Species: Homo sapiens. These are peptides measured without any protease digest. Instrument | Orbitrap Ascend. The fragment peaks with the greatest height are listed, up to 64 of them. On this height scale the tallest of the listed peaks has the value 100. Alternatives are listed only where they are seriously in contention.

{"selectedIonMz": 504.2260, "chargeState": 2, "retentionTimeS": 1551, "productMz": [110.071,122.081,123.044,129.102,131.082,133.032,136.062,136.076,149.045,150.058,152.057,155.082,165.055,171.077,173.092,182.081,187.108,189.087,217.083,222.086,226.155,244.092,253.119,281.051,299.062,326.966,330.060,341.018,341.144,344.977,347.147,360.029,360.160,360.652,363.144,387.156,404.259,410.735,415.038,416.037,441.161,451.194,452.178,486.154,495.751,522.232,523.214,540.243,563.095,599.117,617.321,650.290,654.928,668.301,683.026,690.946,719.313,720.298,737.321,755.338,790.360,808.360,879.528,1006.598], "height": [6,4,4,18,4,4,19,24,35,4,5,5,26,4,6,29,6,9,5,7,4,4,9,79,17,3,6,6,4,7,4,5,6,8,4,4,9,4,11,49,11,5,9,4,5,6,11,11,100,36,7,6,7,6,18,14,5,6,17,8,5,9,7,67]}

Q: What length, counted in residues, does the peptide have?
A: Number of residues: 9.

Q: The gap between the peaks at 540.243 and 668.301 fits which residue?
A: The gap comes to 128.058. The residue that fits is glutamine (Q), residue mass 128.059.

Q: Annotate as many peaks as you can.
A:
y1: 182.081
y2: 253.119
b3: 341.144
b5: 540.243
b6: 668.301
b7: 755.338
b4-H2O: 451.194
b4-NH3: 452.178
b5-H2O: 522.232
b5-NH3: 523.214
b6-H2O: 650.290
b7-H2O: 737.321
b8-H2O: 808.360
imm. Y: 136.076

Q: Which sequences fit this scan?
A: QPDQAQSAY 0.99

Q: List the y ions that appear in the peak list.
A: y1 and y2.

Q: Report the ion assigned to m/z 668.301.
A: For m/z 668.301, the assignment is b6: the first 6 residues (QPDQAQ), charge 1+.

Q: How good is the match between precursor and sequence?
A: That is an error of +1.8 ppm, since the calculated m/z is 504.2251.

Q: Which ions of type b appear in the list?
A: b3, b5, b6 and b7.